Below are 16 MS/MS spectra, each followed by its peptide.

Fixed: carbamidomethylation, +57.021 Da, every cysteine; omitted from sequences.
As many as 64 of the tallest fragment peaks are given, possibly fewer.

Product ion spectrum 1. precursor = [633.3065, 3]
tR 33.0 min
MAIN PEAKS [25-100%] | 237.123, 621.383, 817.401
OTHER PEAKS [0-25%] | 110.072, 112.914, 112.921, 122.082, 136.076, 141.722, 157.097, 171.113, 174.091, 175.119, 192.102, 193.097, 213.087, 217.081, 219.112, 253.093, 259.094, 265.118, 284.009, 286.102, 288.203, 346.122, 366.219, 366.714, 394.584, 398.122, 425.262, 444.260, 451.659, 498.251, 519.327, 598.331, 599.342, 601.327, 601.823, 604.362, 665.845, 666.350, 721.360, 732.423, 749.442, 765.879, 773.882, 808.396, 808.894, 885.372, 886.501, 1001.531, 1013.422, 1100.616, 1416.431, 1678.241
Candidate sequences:
  TYSSEETVDHQPVHLR (very high)
Modified residues: none
Mass error: +0.6 ppm
Bond coverage: 11 of 15
Organism: Homo sapiens
Peak assignments:
Imm-H 110.072
Imm-Y 136.076
y1 175.119
SE internal 217.081
a2 237.123
DH internal 253.093
EE internal 259.094
b2 265.118
y2 288.203
SEE internal 346.122
y6-NH3^2 366.714
y3 425.262
y10^2 601.327
y10^2 isotope 601.823
y5-NH3 604.362
y5 621.383
y11^2 665.845
y11^2 isotope 666.350
y12-H2O^2 721.360
y6 749.442
y13^2 773.882
y14-H2O^2 808.396
y14-NH3^2 808.894
y14^2 817.401
y7 886.501
y8 1001.531

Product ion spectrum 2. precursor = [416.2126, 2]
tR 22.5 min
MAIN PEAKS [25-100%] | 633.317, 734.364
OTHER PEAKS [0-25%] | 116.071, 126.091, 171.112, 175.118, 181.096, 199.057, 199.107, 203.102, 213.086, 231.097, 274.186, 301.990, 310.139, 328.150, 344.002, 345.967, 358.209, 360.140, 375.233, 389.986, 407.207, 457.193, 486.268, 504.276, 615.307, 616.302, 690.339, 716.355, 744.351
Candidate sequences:
  PTEETVR (very high)
Modified residues: none
Mass error: -3.3 ppm
Bond coverage: 6 of 6
Organism: Homo sapiens
Peak assignments:
a2 171.112
y1 175.118
b2-H2O 181.096
b2 199.107
TE-CO internal 203.102
TE-H2O internal 213.086
TE internal 231.097
y2 274.186
b3-H2O 310.139
b3 328.150
y3-NH3 358.209
TEE internal 360.140
y3 375.233
precursor-H2O^2 407.207
b4 457.193
y4-H2O 486.268
y4 504.276
y5-H2O 615.307
y5 633.317
y6-H2O 716.355
y6 734.364

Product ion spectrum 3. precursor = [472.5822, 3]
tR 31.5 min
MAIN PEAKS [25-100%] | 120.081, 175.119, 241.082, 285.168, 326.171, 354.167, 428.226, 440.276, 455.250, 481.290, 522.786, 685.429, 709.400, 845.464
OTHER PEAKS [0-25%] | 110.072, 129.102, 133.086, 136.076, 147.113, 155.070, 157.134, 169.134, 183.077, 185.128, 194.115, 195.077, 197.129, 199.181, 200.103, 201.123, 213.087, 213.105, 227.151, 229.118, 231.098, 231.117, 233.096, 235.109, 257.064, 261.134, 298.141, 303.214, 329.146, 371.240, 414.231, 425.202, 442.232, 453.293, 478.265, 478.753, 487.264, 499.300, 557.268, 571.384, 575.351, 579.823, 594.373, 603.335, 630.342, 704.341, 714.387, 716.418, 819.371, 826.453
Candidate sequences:
  Q[Deamidated]EIAQELYHKR (very high)
Modified residues: deamidation on Q1
Mass error: +3.0 ppm
Bond coverage: 8 of 10
Organism: Homo sapiens
Peak assignments:
Imm-H 110.072
Imm-Y 136.076
y1 175.119
a2 231.098
b2-H2O 241.082
y2 303.214
AQE internal 329.146
b3-H2O 354.167
y6-H2O^2 414.231
b4-H2O 425.202
y3 440.276
EIAQ internal 442.232
y7-H2O^2 478.265
y7-NH3^2 478.753
y7^2 487.264
y8^2 522.786
b9^2 557.268
y4 603.335
y5 716.418
y6 845.464

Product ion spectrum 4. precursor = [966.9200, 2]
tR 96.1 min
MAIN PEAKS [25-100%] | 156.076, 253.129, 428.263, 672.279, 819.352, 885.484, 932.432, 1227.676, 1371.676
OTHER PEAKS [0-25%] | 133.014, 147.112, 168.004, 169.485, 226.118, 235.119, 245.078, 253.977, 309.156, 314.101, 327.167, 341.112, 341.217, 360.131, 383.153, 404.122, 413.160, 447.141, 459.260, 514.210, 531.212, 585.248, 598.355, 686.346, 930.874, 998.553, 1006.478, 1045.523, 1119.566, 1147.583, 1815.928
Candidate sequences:
  DSEDN[Deamidated]PQTLLFSATCPH (high)
  DSEDNPQTLLFSATCPH isolated at M+1 (very low)
Either deamidation, or the instrument picked a heavier isotope.
Modified residues: deamidation on N5
Mass error: +2.4 ppm
Bond coverage: 11 of 16
Organism: Homo sapiens
Peak assignments (best match):
y1 156.076
PQ internal 226.118
y2-H2O 235.119
ED internal 245.078
y2 253.129
PQT-H2O internal 309.156
b3-H2O 314.101
PQT internal 327.167
y3 413.160
b4 447.141
y4 514.210
y5 585.248
y6 672.279
y12^2 686.346
y7 819.352
y8 932.432
y9 1045.523
y12 1371.676

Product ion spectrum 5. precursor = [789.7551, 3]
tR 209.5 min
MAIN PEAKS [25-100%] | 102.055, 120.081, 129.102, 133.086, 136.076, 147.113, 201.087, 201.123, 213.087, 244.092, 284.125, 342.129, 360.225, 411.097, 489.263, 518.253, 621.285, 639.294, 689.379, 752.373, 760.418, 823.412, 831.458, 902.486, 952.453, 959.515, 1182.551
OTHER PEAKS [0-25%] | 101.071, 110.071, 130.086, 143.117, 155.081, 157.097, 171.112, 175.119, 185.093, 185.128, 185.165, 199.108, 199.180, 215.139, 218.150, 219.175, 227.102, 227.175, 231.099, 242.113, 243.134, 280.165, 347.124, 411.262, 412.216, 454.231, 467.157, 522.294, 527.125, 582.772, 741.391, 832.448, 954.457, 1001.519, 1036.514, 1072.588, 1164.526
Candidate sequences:
  PEDPTVIAETELLGAAASIEAAAK (very high)
Modified residues: none
Mass error: +9.2 ppm
Bond coverage: 17 of 23
Organism: Homo sapiens
Peak assignments:
Imm-E 102.055
y1-H2O 129.102
y1-NH3 130.086
LG-CO internal 143.117
y1 147.113
LG internal 171.112
DP-CO internal 185.093
IA internal 185.128
a2 199.108
LL-CO internal 199.180
AE internal 201.087
y2-NH3 201.123
DP internal 213.087
EL-CO internal 215.139
y2 218.150
b2 227.102
LL internal 227.175
ET internal 231.099
EL internal 243.134
b3 342.129
y4 360.225
PTVI internal 411.262
y5 489.263
b6-H2O 621.285
b6 639.294
y7 689.379
b7 752.373
y8 760.418
b8 823.412
y9 831.458
y10 902.486
b9 952.453
y11 959.515
y12 1072.588
b11-H2O 1164.526
b11 1182.551

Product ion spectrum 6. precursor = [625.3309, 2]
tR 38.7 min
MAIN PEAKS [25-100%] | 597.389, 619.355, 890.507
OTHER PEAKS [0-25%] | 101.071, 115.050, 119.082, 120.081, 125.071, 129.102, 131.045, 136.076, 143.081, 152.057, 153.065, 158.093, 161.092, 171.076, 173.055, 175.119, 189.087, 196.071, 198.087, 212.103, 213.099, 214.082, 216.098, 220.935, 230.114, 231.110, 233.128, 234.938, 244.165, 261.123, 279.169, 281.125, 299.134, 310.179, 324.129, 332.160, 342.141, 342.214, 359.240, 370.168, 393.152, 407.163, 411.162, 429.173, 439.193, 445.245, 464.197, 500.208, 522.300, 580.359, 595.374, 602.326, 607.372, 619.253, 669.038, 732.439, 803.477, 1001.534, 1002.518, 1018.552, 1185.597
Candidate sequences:
  [Carbamyl]-STQSAIPYALR (very high)
Modified residues: carbamylation on the N-terminus
Mass error: +0.8 ppm
Bond coverage: 8 of 10
Organism: Homo sapiens
Peak assignments:
Imm-Q 101.071
b1 131.045
Imm-Y 136.076
y1-NH3 158.093
y1 175.119
QS-H2O internal 198.087
TQ-H2O internal 212.103
b2-H2O 214.082
QS internal 216.098
TQ internal 230.114
PY-CO internal 233.128
PY internal 261.123
y5^2 310.179
a3 332.160
b3-H2O 342.141
y3-NH3 342.214
y3 359.240
b4-H2O 429.173
AIPY internal 445.245
b5-H2O 500.208
y4 522.300
y5-NH3 602.326
y5 619.355
y6 732.439
y7 803.477
y8 890.507
y9-NH3 1001.534

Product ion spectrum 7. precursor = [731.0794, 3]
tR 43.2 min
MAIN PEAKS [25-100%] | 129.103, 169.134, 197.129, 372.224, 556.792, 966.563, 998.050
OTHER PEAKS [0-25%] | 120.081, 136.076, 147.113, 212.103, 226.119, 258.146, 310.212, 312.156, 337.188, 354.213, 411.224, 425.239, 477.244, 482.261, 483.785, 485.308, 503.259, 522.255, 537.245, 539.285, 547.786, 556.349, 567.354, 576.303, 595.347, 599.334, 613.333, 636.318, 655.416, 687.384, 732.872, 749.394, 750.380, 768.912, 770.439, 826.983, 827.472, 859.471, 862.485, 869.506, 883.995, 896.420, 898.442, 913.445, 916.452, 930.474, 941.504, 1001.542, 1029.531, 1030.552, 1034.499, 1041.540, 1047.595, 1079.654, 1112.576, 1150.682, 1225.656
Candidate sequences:
  [Acetyl]-IQESRKEKAIPVDVALPQK (high)
Modified residues: acetylation on the N-terminus
Mass error: -9.5 ppm
Bond coverage: 10 of 18
Organism: Homo sapiens
Peak assignments:
y1-H2O 129.103
y1 147.113
y2-NH3 258.146
IPV internal 310.212
PVD internal 312.156
y3-H2O 354.213
y3 372.224
PVDV internal 411.224
IPVD internal 425.239
PVDVA internal 482.261
y9^2 483.785
y4 485.308
y5 556.349
PVDVAL internal 595.347
y6 655.416
y7 770.439
y8 869.506
y9 966.563
y10 1079.654
y11 1150.682

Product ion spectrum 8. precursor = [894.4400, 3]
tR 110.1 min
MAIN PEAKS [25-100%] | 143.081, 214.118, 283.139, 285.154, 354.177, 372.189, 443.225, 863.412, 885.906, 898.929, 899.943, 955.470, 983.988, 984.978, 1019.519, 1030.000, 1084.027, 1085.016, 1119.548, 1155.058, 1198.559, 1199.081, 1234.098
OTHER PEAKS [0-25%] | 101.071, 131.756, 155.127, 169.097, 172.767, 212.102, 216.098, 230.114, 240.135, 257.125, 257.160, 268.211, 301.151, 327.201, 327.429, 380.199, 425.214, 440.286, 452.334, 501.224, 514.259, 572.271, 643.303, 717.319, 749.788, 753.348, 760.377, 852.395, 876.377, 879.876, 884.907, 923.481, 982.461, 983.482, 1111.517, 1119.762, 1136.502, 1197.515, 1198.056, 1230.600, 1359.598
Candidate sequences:
  AAAASAAEAGIATTGTEDSDDALLKM[Oxidation]TI (high)
Modified residues: oxidation on M26
Mass error: +8.7 ppm
Bond coverage: 8 of 27
Peak assignments:
b2 143.081
AAS-H2O internal 212.102
b3 214.118
AAS internal 230.114
a4 257.160
b4 285.154
AAAS internal 301.151
b5-H2O 354.177
b5 372.189
b6-H2O 425.214
b6 443.225
b7 514.259
b8 643.303
b10-H2O 753.348
b12 955.470
y22-NH3^2 1111.517
y24^2 1199.081

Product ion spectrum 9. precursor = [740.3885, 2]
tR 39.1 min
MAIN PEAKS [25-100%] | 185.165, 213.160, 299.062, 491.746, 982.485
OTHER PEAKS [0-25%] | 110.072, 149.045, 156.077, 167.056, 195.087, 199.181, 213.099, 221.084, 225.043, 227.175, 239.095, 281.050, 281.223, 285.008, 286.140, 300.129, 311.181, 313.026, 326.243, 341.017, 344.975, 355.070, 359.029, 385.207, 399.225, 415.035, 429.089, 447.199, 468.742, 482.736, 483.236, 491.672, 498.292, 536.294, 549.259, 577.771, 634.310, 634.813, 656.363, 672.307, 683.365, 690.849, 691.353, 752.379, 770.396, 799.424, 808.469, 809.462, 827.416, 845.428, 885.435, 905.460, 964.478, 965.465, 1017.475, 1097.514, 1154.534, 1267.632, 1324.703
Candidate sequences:
  VLIGDPGRPQFSGH (very high)
Modified residues: none
Mass error: -0.4 ppm
Bond coverage: 11 of 13
Organism: Homo sapiens
Peak assignments:
Imm-H 110.072
y1 156.077
a2 185.165
y2-H2O 195.087
LI-CO internal 199.181
y2 213.099
b2 213.160
LI internal 227.175
IGD internal 286.140
y3 300.129
PGR internal 311.181
b3 326.243
LIGD internal 399.225
y4 447.199
y9-H2O^2 482.736
y9-NH3^2 483.236
y9^2 491.746
b5 498.292
PGRPQ internal 536.294
y10^2 549.259
y11^2 577.771
y12^2 634.310
y12^2 isotope 634.813
y6 672.307
PGRPQF internal 683.365
y13^2 690.849
y13^2 isotope 691.353
b8 808.469
y8 885.435
y9-H2O 964.478
y9-NH3 965.465
y9 982.485
y10 1097.514
y11 1154.534
y12 1267.632
b13 1324.703

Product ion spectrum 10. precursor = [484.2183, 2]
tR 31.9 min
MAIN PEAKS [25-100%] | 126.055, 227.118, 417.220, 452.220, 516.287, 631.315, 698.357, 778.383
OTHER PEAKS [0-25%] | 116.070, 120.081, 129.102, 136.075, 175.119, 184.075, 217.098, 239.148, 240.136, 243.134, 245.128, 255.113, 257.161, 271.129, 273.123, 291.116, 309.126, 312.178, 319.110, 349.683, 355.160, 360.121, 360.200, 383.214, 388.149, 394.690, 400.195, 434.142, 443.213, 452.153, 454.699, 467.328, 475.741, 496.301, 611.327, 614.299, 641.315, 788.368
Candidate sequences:
  [Acetyl]-M[Oxidation]FDVGGQR (very high)
Modified residues: acetylation on the N-terminus and oxidation on M1
Mass error: -0.9 ppm
Bond coverage: 6 of 7
Peak assignments:
Imm-F 120.081
y1 175.119
b2-CH4SO 273.123
a2 309.126
b2-H2O 319.110
y3 360.200
b3-CH4SO 388.149
y4-NH3 400.195
y4 417.220
b3-H2O 434.142
b3 452.153
precursor-CH4SO^2 452.220
y5 516.287
y6 631.315
y7 778.383

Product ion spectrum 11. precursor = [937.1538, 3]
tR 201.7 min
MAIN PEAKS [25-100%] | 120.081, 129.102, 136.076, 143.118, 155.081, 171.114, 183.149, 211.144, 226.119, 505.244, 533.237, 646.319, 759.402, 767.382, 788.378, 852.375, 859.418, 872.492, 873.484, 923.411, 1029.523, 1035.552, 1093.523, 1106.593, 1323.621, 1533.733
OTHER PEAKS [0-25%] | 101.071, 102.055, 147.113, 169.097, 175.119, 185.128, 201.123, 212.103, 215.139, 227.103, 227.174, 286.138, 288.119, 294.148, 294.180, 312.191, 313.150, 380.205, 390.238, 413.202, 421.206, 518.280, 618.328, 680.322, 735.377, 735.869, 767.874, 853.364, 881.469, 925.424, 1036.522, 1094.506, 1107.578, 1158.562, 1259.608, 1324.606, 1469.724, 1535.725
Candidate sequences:
  AVPGASGYLILYAPLTEGLAGDEKEM[Oxidation]K (high)
Modified residues: oxidation on M26
Mass error: +5.0 ppm
Bond coverage: 10 of 26
Organism: Homo sapiens
Peak assignments:
Imm-E 102.055
y1-H2O 129.102
Imm-Y 136.076
a2 143.118
y1 147.113
b2 171.114
y3^2 212.103
PGA internal 226.119
TEG internal 288.119
y2 294.148
PLT-H2O internal 294.180
PLT internal 312.191
PGAS internal 313.150
YLI internal 390.238
SGYL internal 421.206
PGASGY internal 533.237
y5 680.322
y14-CH4SO^2 735.377
y14^2 767.382
y7-CH4SO 788.378
y7 852.375
y8-CH4SO 859.418
y8 923.411
y10-CH4SO 1029.523
y10 1093.523
y11-CH4SO 1158.562
y12-CH4SO 1259.608
y12 1323.621
y14 1533.733

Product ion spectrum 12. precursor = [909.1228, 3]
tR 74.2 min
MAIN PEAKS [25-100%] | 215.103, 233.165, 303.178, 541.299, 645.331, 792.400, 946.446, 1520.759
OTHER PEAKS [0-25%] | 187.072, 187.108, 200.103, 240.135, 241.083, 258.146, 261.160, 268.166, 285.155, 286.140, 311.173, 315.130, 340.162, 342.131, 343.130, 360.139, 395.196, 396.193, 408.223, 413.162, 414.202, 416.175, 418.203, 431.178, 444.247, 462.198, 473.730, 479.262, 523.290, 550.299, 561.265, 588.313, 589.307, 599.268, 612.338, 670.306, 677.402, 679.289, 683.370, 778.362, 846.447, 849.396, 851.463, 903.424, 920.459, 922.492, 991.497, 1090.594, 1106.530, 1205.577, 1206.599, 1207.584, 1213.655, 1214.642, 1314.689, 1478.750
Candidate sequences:
  YPGLQALDEEYLKVDAQFGGIDQR (high)
Modified residues: none
Mass error: +2.6 ppm
Bond coverage: 9 of 23
Organism: Homo sapiens
Peak assignments:
PGL internal 268.166
VDA internal 286.140
y2 303.178
DAQ internal 315.130
y3 418.203
DAQF internal 462.198
y5 588.313
y6 645.331
y7 792.400
y8-NH3 903.424
y8 920.459
y9 991.497
y10 1106.530
y11 1205.577
b13 1520.759

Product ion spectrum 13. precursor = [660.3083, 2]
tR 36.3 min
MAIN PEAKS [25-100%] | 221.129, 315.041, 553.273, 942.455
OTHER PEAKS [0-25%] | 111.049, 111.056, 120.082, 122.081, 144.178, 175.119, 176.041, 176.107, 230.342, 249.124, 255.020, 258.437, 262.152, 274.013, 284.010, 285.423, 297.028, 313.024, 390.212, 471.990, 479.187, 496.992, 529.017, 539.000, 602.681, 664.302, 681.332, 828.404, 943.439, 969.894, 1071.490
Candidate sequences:
  TFENFQYQSR (very high)
Modified residues: none
Mass error: +5.9 ppm
Bond coverage: 8 of 9
Organism: Homo sapiens
Peak assignments:
Imm-F 120.082
y1 175.119
a2 221.129
b2 249.124
y2 262.152
y3 390.212
y4 553.273
y5-NH3 664.302
y5 681.332
y6 828.404
y7 942.455
y8 1071.490

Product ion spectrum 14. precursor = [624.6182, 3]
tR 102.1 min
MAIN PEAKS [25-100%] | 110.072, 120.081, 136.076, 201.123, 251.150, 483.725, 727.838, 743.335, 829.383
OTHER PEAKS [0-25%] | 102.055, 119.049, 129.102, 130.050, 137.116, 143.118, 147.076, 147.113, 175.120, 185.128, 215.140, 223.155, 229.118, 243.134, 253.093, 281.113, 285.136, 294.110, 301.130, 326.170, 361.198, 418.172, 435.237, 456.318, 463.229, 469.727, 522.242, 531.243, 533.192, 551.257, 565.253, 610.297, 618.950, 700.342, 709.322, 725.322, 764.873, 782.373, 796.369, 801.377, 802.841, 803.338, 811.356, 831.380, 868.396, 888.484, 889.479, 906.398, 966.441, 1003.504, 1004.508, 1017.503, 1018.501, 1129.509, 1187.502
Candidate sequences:
  HLQTYGEHYPLDHFD (very high)
Modified residues: none
Mass error: +2.8 ppm
Bond coverage: 7 of 14
Organism: Homo sapiens
Peak assignments:
Imm-E 102.055
Imm-H 110.072
Imm-F 120.081
Imm-Y 136.076
LD-CO internal 201.123
a2 223.155
LD internal 229.118
b2 251.150
DH internal 253.093
y2 281.113
HF internal 285.136
HY internal 301.130
PLD internal 326.170
b3-H2O 361.198
y3 418.172
b4-NH3 463.229
b8^2 483.725
b9^2 565.253
PLDHF internal 610.297
b6 700.342
y6-H2O 725.322
b12^2 727.838
y6 743.335
b13^2 796.369
y13-NH3^2 802.841
y13-NH3^2 isotope 803.338
y13^2 811.356
b7 829.383
y7 906.398
b8 966.441
b9 1129.509

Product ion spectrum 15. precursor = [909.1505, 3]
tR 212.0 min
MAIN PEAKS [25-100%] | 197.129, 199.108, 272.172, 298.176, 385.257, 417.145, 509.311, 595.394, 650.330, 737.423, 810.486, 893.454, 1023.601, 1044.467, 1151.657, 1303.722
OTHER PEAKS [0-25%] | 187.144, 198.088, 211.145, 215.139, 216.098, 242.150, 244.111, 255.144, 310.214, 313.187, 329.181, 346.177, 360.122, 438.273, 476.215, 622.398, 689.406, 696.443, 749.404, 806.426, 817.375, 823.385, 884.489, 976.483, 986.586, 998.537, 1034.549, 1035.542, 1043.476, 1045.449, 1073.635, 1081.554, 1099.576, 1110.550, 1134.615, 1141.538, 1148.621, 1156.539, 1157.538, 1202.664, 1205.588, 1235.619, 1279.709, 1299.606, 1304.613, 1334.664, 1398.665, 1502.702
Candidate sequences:
  PVLQALDFNTPSYQQNVNTPILPR (very high)
Modified residues: none
Mass error: +2.3 ppm
Bond coverage: 17 of 23
Organism: Homo sapiens
Peak assignments:
b2 197.129
NT-H2O internal 198.088
TP internal 199.108
PI internal 211.145
NT internal 216.098
LQ internal 242.150
y2-NH3 255.144
y2 272.172
b3 310.214
LQA internal 313.187
y3 385.257
b4 438.273
PSYQ internal 476.215
b5 509.311
y5 595.394
b6 622.398
y6 696.443
b7 737.423
y7 810.486
b8 884.489
b9 998.537
y9 1023.601
b10 1099.576
y10 1151.657
y11 1279.709

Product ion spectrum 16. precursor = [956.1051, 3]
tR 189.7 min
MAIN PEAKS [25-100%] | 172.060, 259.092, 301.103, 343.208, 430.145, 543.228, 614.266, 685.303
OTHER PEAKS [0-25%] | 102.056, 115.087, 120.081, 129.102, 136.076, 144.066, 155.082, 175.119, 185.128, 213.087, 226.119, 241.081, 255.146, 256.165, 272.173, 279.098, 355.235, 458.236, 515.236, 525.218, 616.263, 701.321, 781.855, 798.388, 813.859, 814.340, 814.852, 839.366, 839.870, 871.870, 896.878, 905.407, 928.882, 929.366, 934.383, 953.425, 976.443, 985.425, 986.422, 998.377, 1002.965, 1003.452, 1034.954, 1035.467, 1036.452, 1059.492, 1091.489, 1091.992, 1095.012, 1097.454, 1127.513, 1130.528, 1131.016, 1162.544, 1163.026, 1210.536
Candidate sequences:
  [Carbamyl]-QGAPGCALVLDTMANSSSSAYGAYFER (high)
Modified residues: carbamylation on the N-terminus
Mass error: +8.3 ppm
Bond coverage: 8 of 26
Organism: Homo sapiens
Peak assignments:
Imm-E 102.056
Imm-F 120.081
Imm-Y 136.076
y1 175.119
y3^2 226.119
y7 905.407
y17^2 928.882
y8 976.443
y18^2 985.425
y19^2 1034.954
y20^2 1091.489
y20^2 isotope 1091.992

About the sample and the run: Derived from Homo sapiens. Note that fragmentation was by HCD.